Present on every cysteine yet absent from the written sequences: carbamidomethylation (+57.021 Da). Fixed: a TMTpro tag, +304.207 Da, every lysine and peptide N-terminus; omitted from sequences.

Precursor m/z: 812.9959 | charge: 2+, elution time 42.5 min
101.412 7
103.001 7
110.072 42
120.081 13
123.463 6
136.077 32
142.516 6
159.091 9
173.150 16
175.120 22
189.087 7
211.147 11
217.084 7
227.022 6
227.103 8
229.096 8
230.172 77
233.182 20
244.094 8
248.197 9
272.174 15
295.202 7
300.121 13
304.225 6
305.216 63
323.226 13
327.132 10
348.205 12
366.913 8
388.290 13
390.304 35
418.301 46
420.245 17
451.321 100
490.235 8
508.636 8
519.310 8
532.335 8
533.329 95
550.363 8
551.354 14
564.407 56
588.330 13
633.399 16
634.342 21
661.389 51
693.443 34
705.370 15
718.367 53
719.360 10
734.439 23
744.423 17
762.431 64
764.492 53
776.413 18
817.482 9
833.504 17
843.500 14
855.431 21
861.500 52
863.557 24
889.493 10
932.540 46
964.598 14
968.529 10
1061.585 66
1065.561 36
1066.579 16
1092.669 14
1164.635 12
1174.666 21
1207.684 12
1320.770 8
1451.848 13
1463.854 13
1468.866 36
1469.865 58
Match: LDQTVAELK (prob. 0.99)
Modified residues: only the fixed ones; Theoretical neutral mass: 1623.9693 Da; Error: +4.9 ppm; Bond coverage: 8 of 8; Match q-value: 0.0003; Precursor neutral mass: 1623.977 Da; Order not shown by the fragments: none
Assignments: 451.321: y1, 564.407: y2, 693.443: y3, 764.492: y4, 863.557: y5, 964.598: y6, 1092.669: y7, 1207.684: y8, 418.301: b1, 533.329: b2, 661.389: b3, 762.431: b4, 861.500: b5, 932.540: b6, 1061.585: b7, 1174.666: b8, 744.423: b4-H2O, 843.500: b5-H2O, 390.304: a1, 633.399: a3, 734.439: a4, 833.504: a5, 244.094: internal-DQ, 305.216: whole tag

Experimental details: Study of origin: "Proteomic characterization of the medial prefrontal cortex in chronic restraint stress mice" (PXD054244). The origin of the sample is Mus musculus. Experimental condition: material: medial prefrontal cortex. The peptides result from digestion with trypsin. The peptides were measured on Orbitrap Fusion Lumos.